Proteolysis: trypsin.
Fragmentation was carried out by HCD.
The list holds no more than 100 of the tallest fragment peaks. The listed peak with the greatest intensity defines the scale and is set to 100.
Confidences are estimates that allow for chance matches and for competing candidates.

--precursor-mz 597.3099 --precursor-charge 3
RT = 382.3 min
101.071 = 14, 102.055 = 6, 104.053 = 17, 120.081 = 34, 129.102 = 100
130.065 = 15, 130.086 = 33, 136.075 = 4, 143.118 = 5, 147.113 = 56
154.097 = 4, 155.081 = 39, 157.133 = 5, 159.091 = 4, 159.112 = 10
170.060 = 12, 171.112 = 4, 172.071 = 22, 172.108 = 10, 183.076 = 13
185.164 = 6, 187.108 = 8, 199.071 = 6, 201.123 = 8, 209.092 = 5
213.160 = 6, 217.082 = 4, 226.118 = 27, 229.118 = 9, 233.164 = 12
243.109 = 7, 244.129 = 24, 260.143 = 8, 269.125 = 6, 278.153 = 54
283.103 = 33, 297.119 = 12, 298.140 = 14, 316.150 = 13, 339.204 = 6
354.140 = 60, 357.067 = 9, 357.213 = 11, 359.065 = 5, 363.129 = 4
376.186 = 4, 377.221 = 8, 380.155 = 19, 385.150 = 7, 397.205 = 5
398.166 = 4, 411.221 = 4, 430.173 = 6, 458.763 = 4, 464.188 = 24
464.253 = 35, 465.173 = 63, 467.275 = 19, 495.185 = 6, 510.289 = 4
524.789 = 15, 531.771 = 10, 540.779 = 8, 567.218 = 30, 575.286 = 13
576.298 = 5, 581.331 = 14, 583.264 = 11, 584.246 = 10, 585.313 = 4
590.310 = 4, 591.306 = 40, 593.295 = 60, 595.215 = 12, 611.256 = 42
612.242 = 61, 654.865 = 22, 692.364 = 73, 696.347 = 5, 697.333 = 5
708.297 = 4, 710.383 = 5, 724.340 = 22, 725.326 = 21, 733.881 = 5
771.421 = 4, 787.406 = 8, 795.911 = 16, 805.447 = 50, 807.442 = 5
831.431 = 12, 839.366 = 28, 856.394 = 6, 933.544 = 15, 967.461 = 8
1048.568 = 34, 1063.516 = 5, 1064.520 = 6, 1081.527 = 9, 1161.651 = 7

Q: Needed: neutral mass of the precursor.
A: The neutral mass is 1788.908 Da, from (m/z − 1.00728) × 3.

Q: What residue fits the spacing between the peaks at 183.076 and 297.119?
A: Between the peaks lies a gap of 114.043, matching asparagine (N), for which the residue mass is 114.043.

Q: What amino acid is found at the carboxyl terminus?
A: Lysine, i.e. K.

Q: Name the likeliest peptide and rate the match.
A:
1) [-17.0265]-QANGQFIDKLVESVMK, 99%

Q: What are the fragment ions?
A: 101.071: immonium Q; 102.055: immonium E; 104.053: immonium M; 120.081: immonium F; 129.102: y1-H2O+; 130.086: y1-NH3+; 147.113: y1+; 155.081: a2+; 159.112: internal SV-CO; 172.071: internal NG; 183.076: b2+; 185.164: internal LV-CO; 187.108: internal SV; 199.071: internal ES-H2O; 201.123: internal ID-CO; 213.160: internal LV; 217.082: internal ES; 229.118: internal ID; 243.109: internal ANG; 244.129: internal DK; 260.143: y2-H2O+; 269.125: a3+; 278.153: y2+; 297.119: b3+; 298.140: internal VES-H2O; 316.150: internal VES; 354.140: b4+; 357.213: internal IDK; 376.186: internal FID; 377.221: y3+; 458.763: y8-NH3++; 464.188: b5-H2O+; 464.253: y4+; 465.173: b5-NH3+; 467.275: y8++; 524.789: y9++; 540.779: b10-H2O++; 575.286: y5-H2O+; 581.331: y10++; 590.310: b11-H2O++; 591.306: prec-H2O+++; 593.295: y5+; 611.256: b6-H2O+; 612.242: b6-NH3+; 654.865: y11++; 692.364: y6+; 710.383: y12-NH3++; 724.340: b7-H2O+; 725.326: b7-NH3+; 795.911: y14-NH3++; 805.447: y7+; 831.431: y15-NH3++; 839.366: b8-H2O+; 933.544: y8+; 967.461: b9-H2O+; 1048.568: y9+; 1081.527: b10-NH3+; 1161.651: y10+